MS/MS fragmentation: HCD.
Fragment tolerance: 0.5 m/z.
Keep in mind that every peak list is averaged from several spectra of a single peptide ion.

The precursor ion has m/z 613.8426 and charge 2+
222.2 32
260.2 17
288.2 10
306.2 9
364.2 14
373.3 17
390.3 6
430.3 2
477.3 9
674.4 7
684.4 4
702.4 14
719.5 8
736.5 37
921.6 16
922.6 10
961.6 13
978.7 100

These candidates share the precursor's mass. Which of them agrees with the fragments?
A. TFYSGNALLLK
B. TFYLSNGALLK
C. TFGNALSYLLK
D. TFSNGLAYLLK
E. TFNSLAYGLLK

Candidate C, TFGNALSYLLK.

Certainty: near certain, 99%
Explained peaks: 260.2: y2+; 288.2: b3-H2O+; 306.2: b3+; 373.3: y3+; 674.4: b7-NH3+; 719.5: y6-NH3+; 736.5: y6+; 921.6: y8+; 922.6: y8+ 13C; 961.6: y9-NH3+; 978.7: y9+